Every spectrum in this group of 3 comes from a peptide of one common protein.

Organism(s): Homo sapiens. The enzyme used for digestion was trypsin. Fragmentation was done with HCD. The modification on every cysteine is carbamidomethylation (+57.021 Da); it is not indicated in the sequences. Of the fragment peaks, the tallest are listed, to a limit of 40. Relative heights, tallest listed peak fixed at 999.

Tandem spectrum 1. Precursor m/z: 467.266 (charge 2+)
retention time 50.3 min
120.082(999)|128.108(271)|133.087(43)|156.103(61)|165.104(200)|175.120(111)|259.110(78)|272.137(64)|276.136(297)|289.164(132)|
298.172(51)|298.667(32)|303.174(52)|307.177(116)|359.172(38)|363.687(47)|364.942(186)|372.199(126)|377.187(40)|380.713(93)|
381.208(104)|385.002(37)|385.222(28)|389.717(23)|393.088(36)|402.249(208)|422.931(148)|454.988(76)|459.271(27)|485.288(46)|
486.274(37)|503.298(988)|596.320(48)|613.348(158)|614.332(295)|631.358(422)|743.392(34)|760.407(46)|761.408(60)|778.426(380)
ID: [Acetyl]-IFQTLNR
Match confidence: near certain
What each peak is: 175.120 y1, 289.164 y2, 402.249 y3, 503.298 y4, 631.358 y5, 778.426 y6, 389.717 y6^2, 156.103 b1, 303.174 b2, 272.137 y2-NH3, 385.222 y3-NH3, 485.288 y4-H2O, 486.274 y4-NH3, 613.348 y5-H2O, 614.332 y5-NH3, 307.177 y5-H2O^2, 380.713 y6-H2O^2, 381.208 y6-NH3^2, 128.108 a1, 276.136 int(FQ), 359.172 int(FQT-H2O), 377.187 int(FQT), 120.082 Imm-F

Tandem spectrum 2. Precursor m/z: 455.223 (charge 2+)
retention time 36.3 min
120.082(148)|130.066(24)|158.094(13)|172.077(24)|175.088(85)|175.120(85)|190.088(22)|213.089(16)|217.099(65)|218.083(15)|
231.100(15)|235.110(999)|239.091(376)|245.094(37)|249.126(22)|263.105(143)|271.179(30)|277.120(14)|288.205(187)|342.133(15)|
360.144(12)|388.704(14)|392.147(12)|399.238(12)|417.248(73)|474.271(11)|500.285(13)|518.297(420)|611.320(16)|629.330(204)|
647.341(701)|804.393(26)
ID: DFQ[Deamidated]TELR
Match confidence: near certain
What each peak is: 175.120 y1, 288.205 y2, 417.248 y3, 518.297 y4, 647.341 y5, 263.105 b2, 392.147 b3, 158.094 y1-NH3, 271.179 y2-NH3, 399.238 y3-H2O, 500.285 y4-H2O, 629.330 y5-H2O, 388.704 y6-H2O^2, 245.094 b2-H2O, 235.110 a2, 213.089 int(Q[Deamidated]T-H2O), 231.100 int(Q[Deamidated]T), 249.126 int(FQ[Deamidated]-CO), 277.120 int(FQ[Deamidated]), 342.133 int(Q[Deamidated]TE-H2O), 360.144 int(Q[Deamidated]TE), 120.082 Imm-F

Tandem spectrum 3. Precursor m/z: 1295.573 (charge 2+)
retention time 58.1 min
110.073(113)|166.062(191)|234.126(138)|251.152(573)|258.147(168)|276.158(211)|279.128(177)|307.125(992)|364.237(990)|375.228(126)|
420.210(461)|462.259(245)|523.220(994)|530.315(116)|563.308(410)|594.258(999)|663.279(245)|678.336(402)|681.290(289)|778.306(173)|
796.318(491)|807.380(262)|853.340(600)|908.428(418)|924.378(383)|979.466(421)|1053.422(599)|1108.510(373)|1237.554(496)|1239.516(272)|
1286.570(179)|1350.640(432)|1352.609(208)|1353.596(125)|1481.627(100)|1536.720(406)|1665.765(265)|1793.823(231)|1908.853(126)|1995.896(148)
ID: LHICASDGAEWLEEATEDTSVEK
Match confidence: very likely
What each peak is: 276.158 y2, 375.228 y3, 462.259 y4, 563.308 y5, 678.336 y6, 807.380 y7, 908.428 y8, 979.466 y9, 1108.510 y10, 1237.554 y11, 1350.640 y12, 1536.720 y13, 1665.765 y14, 1793.823 y16, 1908.853 y17, 1995.896 y18, 251.152 b2, 364.237 b3, 258.147 y2-H2O, 110.073 Imm-H

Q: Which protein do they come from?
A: Ubiquitin-associated domain-containing protein 1 (UBAC1, Q9BSL1).

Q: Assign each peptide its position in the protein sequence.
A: LHICASDGAEWLEEATEDTSVEK (16-38), DFQTELR (147-153), IFQTLNR (398-404).

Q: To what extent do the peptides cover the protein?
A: covered=37; length=405 residues; coverage=9%